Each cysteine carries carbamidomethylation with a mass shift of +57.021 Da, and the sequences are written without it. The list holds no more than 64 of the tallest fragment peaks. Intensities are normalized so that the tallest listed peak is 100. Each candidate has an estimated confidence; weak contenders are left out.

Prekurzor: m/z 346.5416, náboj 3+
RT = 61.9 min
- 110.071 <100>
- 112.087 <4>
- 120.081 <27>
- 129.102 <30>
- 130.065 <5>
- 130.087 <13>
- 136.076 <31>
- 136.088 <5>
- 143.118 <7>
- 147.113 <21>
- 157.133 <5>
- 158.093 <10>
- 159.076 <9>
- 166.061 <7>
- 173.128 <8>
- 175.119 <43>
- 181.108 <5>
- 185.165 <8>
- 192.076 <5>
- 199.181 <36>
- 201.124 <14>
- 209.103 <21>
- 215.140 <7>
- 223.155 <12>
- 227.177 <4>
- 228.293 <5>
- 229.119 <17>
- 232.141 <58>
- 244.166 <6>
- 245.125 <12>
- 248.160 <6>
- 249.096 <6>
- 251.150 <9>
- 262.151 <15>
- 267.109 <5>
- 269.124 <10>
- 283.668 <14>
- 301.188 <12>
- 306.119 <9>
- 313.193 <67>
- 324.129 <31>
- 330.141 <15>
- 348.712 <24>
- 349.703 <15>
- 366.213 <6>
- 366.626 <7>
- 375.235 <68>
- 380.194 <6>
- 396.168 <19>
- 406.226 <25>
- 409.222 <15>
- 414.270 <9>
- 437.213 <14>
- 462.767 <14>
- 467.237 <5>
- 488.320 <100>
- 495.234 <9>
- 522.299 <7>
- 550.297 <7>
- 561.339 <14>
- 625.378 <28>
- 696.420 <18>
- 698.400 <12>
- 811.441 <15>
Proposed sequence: LLDAHIISR
Posterior probability: 99%
Elemental formula: C46H80N14O13; Calculated monoisotopic mass: 1036.6029 Da; Precursor error: +0.0 ppm; Precursor neutral mass: 1036.603 Da; Order taken from the database: none
Ion assignments:
110.071 imm(H)
112.087 imm(R-NH3)
158.093 y1-NH3
173.128 int IS-CO
175.119 y1
181.108 int AH-CO
199.181 a2
201.124 int IS
209.103 int AH
223.155 int HI-CO
227.177 b2
229.119 int LD
245.125 y2-NH3
251.150 int HI
262.151 y2
313.193 y5++
324.129 int DAH
348.712 y6++
375.235 y3
406.226 y7++
437.213 int LDAH
462.767 y8++
488.320 y4
550.297 b5
625.378 y5
696.420 y6
811.441 y7
Likely interfering peptide: VLEHFLGPK, charge 3, m/z 347.20; its peaks: y1 147.113, y2 244.166, y3 301.188, y4 414.270, y5 561.339, y6 698.400

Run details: Source organism: Bombyx mori. Experimental condition: material: whole animal; time: egg, freshly laid (white); stage: egg. Proteins were cut into peptides with trypsin. Recorded with HCD fragmentation (instrument: Orbitrap Exploris 480).